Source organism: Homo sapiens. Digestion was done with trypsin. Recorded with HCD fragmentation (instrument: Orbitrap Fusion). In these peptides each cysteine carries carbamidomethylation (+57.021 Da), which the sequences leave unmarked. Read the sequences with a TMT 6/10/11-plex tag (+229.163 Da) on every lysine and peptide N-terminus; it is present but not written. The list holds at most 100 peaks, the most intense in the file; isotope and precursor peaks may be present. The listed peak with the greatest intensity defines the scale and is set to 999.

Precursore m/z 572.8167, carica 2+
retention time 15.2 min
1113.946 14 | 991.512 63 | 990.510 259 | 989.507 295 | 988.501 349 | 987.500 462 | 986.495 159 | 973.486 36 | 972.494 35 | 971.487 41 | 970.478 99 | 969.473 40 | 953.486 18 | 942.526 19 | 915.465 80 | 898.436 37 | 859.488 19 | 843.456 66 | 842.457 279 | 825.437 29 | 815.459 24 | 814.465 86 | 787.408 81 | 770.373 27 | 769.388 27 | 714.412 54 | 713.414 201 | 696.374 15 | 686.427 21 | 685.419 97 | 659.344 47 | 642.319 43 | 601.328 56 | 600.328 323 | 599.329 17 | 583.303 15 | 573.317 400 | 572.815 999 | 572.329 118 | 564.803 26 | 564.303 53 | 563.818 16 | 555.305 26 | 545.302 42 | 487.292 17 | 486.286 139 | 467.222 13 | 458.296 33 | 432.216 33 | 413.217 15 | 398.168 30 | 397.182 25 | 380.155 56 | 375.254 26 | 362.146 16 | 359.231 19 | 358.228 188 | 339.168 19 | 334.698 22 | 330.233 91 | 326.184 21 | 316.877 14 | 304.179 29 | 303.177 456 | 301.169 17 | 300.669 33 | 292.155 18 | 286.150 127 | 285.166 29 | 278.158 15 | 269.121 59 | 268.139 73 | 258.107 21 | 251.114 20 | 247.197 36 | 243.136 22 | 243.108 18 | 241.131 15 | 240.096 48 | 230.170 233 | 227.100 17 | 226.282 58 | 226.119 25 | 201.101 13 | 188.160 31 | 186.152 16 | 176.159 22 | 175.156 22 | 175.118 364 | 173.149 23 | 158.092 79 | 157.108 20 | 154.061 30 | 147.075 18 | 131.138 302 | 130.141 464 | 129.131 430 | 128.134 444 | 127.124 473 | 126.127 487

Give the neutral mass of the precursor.
The m/z less the proton mass (1.00728), all multiplied by 2, is 1143.619 Da.

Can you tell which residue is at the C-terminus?
R, arginine.

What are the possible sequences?
QQNLEQR
Probability: 0.99
Also possible: none found

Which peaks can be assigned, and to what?
175.118 -> y1+, 303.177 -> y2+, 432.216 -> y3+, 545.302 -> y4+, 659.344 -> y5+, 787.408 -> y6+, 358.228 -> b1+, 486.286 -> b2+, 600.328 -> b3+, 713.414 -> b4+, 842.457 -> b5+, 157.108 -> y1-H2O+, 158.092 -> y1-NH3+, 285.166 -> y2-H2O+, 286.150 -> y2-NH3+, 642.319 -> y5-NH3+, 769.388 -> y6-H2O+, 770.373 -> y6-NH3+, 583.303 -> b3-NH3+, 953.486 -> b6-NH3+, 330.233 -> a1+, 685.419 -> a4+, 814.465 -> a5+, 564.303 -> precursor-NH3++, 572.815 -> precursor++, 240.096 -> internal EQ-H2O, 243.108 -> internal QN, 243.136 -> internal LE, 258.107 -> internal EQ, 230.170 -> whole tag, 126.127 -> tag reporter, 127.124 -> tag reporter, 128.134 -> tag reporter, 129.131 -> tag reporter, 130.141 -> tag reporter, 131.138 -> tag reporter, 304.179 -> y2+ isotope, 359.231 -> b1+ isotope, 487.292 -> b2+ isotope, 564.803 -> precursor-NH3++ isotope, 573.317 -> precursor++ isotope, 601.328 -> b3+ isotope, 686.427 -> a4+ isotope, 714.412 -> b4+ isotope, 843.456 -> b5+ isotope

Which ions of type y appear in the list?
y1, y2, y3, y4, y5 and y6.

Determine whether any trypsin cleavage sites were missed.
None present.